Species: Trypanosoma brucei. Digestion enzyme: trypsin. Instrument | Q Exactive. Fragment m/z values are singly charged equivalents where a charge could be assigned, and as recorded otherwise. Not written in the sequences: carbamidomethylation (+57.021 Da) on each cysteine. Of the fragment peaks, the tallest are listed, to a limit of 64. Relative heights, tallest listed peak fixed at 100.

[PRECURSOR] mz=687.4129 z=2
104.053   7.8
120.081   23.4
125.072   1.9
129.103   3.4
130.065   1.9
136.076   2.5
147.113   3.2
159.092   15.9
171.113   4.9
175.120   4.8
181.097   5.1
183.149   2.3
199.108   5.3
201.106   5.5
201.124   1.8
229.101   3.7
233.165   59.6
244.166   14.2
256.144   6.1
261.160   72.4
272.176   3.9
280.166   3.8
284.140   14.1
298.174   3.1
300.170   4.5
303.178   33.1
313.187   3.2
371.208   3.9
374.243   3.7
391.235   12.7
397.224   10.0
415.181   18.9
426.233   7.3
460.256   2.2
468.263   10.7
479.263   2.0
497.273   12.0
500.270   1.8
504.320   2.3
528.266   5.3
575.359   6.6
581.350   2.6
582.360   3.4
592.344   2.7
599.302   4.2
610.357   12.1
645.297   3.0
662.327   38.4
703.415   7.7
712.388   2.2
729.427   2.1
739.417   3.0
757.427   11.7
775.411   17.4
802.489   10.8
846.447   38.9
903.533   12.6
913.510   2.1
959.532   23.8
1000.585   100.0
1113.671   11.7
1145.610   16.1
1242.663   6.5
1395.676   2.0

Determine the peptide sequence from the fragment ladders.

The precursor sits at m/z 687.4129 with charge 2+, so the neutral mass is 1372.811 Da.

y ladder, read from the C-terminal end, beginning with water plus a proton (19.018):
y1 147.113: +128.095 = K
y2 244.166: +97.053 = P
y3 391.235: +147.069 = F
y4 504.320: +113.085 = L/I
y5 575.359: +71.039 = A
y6 703.415: +128.056 = Q
y7 802.489: +99.074 = V
y8 903.533: +101.044 = T
y9 1000.585: +97.052 = P
y10 1113.671: +113.086 = L/I
The last y ion falls 260.15 short of MH+, which corresponds to possibly F + L/I (order not shown)

b fragments, read from the N-terminus, starting with one proton (1.007):
b2 261.160: +260.153 = possibly F + L/I (order not shown)
b3 374.243: +113.083 = L/I

That gives <gap 260.153>LPTVQALFPK; these steps do not settle the rest. Any L could be I.

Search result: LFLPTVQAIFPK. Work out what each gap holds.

260.153 = LF (calculated 260.152)
Whole peptide: calculated 1372.812 Da, measured 1372.811.

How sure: 99%
Fragment matches: imm(F) = 120.081; y(1)-H2O = 129.103; y(1) = 147.113; PT-CO internal = 171.113; PT-H2O internal = 181.097; PT internal = 199.108; TV internal = 201.124; a(2) = 233.165; y(2) = 244.166; b(2) = 261.160; PTV-H2O internal = 280.166; PTV internal = 298.174; QAI internal = 313.187; b(3) = 374.243; y(3) = 391.235; PTVQ internal = 426.233; QAIF internal = 460.256; PTVQA internal = 497.273; y(4) = 504.320; y(5) = 575.359; PTVQAI internal = 610.357; y(6) = 703.415; y(7) = 802.489; y(8) = 903.533; y(9) = 1000.585; y(10) = 1113.671